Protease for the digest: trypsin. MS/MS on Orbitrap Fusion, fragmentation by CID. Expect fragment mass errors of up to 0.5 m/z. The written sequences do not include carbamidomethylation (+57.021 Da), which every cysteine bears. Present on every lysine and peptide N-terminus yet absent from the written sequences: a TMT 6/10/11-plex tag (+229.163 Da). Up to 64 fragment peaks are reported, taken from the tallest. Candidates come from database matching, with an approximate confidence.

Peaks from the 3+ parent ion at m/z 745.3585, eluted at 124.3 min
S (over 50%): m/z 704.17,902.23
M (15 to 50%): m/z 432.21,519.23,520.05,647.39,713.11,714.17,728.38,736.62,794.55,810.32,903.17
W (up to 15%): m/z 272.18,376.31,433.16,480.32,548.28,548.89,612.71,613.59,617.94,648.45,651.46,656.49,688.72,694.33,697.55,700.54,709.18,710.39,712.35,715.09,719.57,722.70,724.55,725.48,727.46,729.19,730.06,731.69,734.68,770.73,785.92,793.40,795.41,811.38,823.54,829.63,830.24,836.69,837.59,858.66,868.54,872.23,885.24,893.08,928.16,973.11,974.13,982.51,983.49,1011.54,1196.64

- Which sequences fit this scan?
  {"SNVDSSYLESLYQSCPR": "secure"}

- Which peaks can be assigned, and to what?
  [(272.18, "y2"), (432.21, "y3"), (433.16, "y3 M+1"), (519.23, "y4"), (548.28, "b8++"), (612.71, "b9++"), (617.94, "y10-H2O++"), (647.39, "y5"), (648.45, "y5 M+1"), (656.49, "b10++"), (704.17, "b11-H2O++"), (713.11, "b11++"), (793.40, "y6-NH3"), (794.55, "b12++"), (810.32, "y6"), (811.38, "y6 M+1"), (858.66, "b13++"), (893.08, "b14-H2O++"), (902.23, "b14++ or y15++"), (973.11, "b15-H2O++"), (982.51, "b7"), (983.49, "b7 M+1")]